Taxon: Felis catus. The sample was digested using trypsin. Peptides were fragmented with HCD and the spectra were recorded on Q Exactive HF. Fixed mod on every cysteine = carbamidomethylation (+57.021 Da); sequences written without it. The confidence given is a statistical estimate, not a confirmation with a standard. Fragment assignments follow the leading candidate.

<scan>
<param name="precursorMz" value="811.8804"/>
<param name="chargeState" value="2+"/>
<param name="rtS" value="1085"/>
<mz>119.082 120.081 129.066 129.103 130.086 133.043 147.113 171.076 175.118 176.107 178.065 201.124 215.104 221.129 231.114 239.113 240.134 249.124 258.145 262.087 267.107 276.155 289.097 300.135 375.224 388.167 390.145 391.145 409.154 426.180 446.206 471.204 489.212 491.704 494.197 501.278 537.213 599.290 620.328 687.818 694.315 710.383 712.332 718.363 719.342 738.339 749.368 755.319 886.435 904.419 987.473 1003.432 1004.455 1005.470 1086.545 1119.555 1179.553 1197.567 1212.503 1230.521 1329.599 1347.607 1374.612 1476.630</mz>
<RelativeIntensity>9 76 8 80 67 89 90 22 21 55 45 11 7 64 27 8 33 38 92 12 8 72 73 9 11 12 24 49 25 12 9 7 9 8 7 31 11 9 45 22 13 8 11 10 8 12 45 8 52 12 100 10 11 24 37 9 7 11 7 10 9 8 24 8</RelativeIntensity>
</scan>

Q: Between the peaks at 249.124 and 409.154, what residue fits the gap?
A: Peak-to-peak difference 160.030; matches cysteine (C) with carbamidomethylation, residue mass 160.031.

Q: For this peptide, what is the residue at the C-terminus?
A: Lysine (K)

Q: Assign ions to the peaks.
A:
120.081 → Imm-F
129.103 → y1-H2O
130.086 → y1-NH3
133.043 → Imm-C(cam)
147.113 → y1
201.124 → int. VT
221.129 → a2
231.114 → b2-H2O
239.113 → int. TH
249.124 → b2
258.145 → y2-H2O
262.087 → int. TC
267.107 → int. HE
276.155 → y2
289.097 → int. CQ
375.224 → y3
388.167 → int. CQV
390.145 → int. TCQ
391.145 → b3-H2O
409.154 → b3
489.212 → int. TCQV
537.213 → b4
599.290 → y11-NH3++
620.328 → y6
687.818 → y12++
738.339 → y13++
749.368 → y7
886.435 → y8
987.473 → y9
1003.432 → b8
1086.545 → y10
1197.567 → y11-NH3
1230.521 → b11-H2O
1329.599 → b12-H2O
1347.607 → b12
1476.630 → b13

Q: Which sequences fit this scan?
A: FTCQVTHEGSTVEK [confident, 99%]

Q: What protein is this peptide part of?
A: Ig-like domain-containing protein (A0ABI8AFD9), residues 191 to 204 (other genes whose proteins hold it: 20).